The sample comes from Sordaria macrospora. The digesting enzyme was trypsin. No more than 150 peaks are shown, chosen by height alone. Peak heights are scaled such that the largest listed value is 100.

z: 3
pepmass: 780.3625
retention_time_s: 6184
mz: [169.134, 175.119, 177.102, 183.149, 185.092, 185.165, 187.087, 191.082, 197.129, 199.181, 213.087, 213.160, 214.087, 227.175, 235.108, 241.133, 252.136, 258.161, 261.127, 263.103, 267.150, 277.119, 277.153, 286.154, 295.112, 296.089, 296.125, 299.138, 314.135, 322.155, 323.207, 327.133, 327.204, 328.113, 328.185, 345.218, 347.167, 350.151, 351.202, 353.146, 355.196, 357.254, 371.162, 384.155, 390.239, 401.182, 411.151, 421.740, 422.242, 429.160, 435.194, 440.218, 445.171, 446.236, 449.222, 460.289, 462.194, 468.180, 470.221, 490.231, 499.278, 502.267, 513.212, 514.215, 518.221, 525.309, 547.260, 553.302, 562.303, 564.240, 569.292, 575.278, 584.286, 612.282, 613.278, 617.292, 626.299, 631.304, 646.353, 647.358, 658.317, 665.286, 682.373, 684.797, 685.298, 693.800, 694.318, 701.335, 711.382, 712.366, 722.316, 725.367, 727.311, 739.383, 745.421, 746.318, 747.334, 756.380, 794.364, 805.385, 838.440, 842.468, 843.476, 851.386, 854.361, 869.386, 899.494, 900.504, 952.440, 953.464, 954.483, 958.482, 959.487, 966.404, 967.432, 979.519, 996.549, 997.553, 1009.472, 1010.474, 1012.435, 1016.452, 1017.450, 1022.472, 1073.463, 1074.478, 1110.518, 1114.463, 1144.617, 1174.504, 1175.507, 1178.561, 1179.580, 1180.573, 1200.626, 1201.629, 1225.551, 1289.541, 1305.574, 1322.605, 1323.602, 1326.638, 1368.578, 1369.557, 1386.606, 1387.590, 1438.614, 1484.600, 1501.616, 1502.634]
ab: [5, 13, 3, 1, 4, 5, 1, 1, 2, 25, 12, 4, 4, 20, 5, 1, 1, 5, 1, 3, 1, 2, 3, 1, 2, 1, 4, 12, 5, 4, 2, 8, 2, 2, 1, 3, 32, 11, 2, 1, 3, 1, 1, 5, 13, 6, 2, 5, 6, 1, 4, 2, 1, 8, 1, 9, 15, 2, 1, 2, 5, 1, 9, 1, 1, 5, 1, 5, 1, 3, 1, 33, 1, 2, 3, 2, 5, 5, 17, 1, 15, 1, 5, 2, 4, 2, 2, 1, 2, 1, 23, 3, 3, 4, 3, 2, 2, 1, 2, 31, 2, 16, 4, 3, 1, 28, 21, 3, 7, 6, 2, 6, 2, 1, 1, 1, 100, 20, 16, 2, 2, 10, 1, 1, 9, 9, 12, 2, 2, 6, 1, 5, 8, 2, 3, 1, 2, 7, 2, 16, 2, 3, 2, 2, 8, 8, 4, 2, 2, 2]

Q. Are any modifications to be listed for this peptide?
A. Yep: oxidation on M14.

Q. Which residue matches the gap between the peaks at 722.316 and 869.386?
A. Delta = 147.070; match: phenylalanine (F) (residue mass 147.068).

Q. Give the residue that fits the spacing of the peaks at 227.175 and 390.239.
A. They sit 163.064 apart, and that matches tyrosine (Y) (residue mass 163.063).

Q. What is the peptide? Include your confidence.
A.
* LIYYWVDPDTGFFM(ox)LDGDR 99%

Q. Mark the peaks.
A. 175.119: y1+; 199.181: a2+; 227.175: b2+; 296.125: internal PDT-H2O; 314.135: internal PDT; 328.113: internal DPD; 347.167: y3+; 353.146: y6-NH3++; 390.239: b3+; 401.182: internal WVD; 429.160: internal DPDT; 435.194: y7++; 440.218: internal IYY; 445.171: y4-NH3+; 462.194: y4+; 513.212: internal YYW; 514.215: internal YYW 13C; 518.221: internal PDTGF; 525.309: a4+; 553.302: b4+; 575.278: y5+; 612.282: internal YYWV; 626.299: internal IYYW; 658.317: y6-CH4SO+; 684.797: y12-H2O++; 685.298: y12-NH3++; 693.800: y12++; 711.382: a5+; 722.316: y6+; 739.383: b5+; 805.385: y7-CH4SO+; 838.440: b6+; 851.386: y7-H2O+; 869.386: y7+; 953.464: b7+; 966.404: y16-H2O++; 1009.472: y9-CH4SO+; 1010.474: y9-CH4SO+ 13C; 1016.452: y8+; 1017.450: y8+ 13C; 1073.463: y9+; 1110.518: y10-CH4SO+; 1174.504: y10+; 1175.507: y10+ 13C; 1225.551: y11-CH4SO+; 1289.541: y11+; 1322.605: y12-CH4SO+; 1323.602: y12-CH4SO+ 13C; 1368.578: y12-H2O+; 1369.557: y12-NH3+; 1386.606: y12+; 1484.600: y13-NH3+; 1501.616: y13+

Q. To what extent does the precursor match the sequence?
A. theoretical_mz=780.3612; error=+1.7 ppm.

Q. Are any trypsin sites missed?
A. No missed sites.